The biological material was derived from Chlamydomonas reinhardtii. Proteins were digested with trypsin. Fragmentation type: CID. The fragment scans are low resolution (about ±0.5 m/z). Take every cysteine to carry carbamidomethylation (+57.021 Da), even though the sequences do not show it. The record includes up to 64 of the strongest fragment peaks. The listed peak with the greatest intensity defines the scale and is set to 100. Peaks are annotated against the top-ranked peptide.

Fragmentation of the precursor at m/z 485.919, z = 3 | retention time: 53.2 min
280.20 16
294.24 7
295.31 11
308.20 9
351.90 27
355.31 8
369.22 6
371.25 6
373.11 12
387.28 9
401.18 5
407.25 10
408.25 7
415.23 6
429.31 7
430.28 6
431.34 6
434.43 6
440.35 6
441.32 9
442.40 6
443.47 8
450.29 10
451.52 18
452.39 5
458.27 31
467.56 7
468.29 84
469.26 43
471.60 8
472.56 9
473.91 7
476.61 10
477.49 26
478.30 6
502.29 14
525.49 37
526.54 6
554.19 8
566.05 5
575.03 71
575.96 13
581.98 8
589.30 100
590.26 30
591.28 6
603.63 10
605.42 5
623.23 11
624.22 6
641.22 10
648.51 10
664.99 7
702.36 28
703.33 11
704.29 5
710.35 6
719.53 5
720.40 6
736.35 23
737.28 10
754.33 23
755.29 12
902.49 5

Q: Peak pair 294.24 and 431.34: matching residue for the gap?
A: Here the gap is 137.10, a match for histidine (H) with its residue mass of 137.06.

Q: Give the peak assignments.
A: 294.24: y2, 431.34: y3, 502.29: y4, 589.30: y5, 295.31: y5^2, 702.36: y6, 351.90: y6^2, 902.49: y8, 525.49: y9^2, 575.03: y10^2, 648.51: y11^2, 308.20: b2, 407.25: b3, 554.19: b4, 641.22: b5, 754.33: b6, 581.98: b10^2, 623.23: b5-H2O, 736.35: b6-H2O, 280.20: a2, 590.26: y5 iso1, 624.22: b5-H2O iso1, 703.33: y6 iso1, 737.28: b6-H2O iso1, 755.29: b6 iso1

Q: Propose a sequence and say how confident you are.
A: CFVFSLISAHFK, probability 0.99

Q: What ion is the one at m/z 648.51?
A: At m/z 648.51: y11^2, corresponding to the last 11 residues (FVFSLISAHFK), charge 2+.